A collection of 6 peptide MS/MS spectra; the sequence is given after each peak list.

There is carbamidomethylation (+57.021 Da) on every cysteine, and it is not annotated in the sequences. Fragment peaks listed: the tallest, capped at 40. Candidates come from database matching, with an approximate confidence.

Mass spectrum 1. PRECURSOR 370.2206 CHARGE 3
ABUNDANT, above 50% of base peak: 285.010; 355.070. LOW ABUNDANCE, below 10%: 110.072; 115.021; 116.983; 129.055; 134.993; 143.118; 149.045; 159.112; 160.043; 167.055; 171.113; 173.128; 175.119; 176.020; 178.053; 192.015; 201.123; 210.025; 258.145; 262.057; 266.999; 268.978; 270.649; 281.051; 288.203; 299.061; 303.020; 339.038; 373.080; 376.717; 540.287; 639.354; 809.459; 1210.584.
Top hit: VSLGLVHDLR
Certainty: 90%
Interpreted peaks:
imm. H	110.072
a2	159.112
y1	175.119
y4(2+)	270.649
y2	288.203
y6(2+)	376.717
y4	540.287
y5	639.354
y7	809.459

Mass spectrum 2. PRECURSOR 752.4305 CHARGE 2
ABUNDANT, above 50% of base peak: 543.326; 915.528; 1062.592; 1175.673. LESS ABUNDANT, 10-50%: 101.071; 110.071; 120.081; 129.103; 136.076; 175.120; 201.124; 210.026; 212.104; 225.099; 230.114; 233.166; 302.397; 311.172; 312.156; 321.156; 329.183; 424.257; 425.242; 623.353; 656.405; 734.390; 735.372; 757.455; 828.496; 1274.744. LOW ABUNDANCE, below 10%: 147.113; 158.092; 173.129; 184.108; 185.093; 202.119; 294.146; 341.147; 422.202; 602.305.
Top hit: QTVLFSATLPASIR
Certainty: 99%
Interpreted peaks:
a1	101.071
imm. F	120.081
y1-NH3	158.092
int(TV-CO)	173.129
y1	175.120
int(TV)	201.124
a2	202.119
b2-H2O	212.104
b2	230.114
b3-H2O	311.172
b3-NH3	312.156
b3	329.183
b4-H2O	424.257
b4-NH3	425.242
y5	543.326
y6	656.405
y7	757.455
y8	828.496
y9	915.528
y10	1062.592
y11	1175.673
y12	1274.744

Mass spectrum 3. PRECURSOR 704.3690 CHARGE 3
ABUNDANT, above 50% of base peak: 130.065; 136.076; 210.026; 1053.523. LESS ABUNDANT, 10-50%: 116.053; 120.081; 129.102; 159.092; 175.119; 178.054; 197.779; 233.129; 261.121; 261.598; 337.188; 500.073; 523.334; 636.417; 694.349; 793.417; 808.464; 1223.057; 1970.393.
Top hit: RVPAVLGDYSPYVSADFVR
Certainty: 90%
Interpreted peaks:
imm. F	120.081
imm. Y	136.076
y1	175.119
int(PY-CO)	233.129
int(PY)	261.121
b5	523.334
b6	636.417
y6	694.349
y7	793.417
b8	808.464
y9	1053.523

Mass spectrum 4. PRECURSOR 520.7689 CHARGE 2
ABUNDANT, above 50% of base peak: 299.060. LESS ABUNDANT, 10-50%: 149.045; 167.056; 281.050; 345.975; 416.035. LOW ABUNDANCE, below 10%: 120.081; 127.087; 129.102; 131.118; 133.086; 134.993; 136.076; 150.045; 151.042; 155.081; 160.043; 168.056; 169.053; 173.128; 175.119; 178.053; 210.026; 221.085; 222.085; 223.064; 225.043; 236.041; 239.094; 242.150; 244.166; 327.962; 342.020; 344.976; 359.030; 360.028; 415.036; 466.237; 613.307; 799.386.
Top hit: LQWFYQR
Certainty: 90%
Interpreted peaks:
imm. F	120.081
imm. Y	136.076
y1	175.119
b2	242.150
y3	466.237
y4	613.307
y5	799.386

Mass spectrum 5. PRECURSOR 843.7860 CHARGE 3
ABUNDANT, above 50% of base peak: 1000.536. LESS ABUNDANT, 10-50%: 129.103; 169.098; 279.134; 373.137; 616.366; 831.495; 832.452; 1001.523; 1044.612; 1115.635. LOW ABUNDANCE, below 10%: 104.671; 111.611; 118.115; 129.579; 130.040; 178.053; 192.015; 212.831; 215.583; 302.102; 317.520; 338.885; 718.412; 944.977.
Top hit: KLAEYLIGGVAADDLPASEGADILK
Certainty: 90%
Interpreted peaks:
y1-H2O	129.103
int(PA)	169.098
int(AADD)	373.137
y6	616.366
b6	718.412
b7	831.495
y8	832.452
y10	1000.536
b10	1044.612
b11	1115.635

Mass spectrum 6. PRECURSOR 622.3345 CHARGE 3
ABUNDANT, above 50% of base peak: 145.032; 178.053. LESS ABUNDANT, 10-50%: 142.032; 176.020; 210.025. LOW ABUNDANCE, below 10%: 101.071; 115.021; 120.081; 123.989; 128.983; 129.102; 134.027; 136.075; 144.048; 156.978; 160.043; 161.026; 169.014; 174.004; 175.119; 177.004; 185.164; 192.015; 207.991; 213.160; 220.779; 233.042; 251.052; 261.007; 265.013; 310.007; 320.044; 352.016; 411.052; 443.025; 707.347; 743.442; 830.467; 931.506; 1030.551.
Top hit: NVHNELQVTSPSSLLAR
Certainty: 90%
Interpreted peaks:
imm. Q	101.071
y1	175.119
b6	707.347
y7	743.442
y8	830.467

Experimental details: The proteins had been digested by trypsin. The measurements were made on Orbitrap Fusion. Processing: isotope clusters collapsed and converted to charge 1; other peaks left as measured.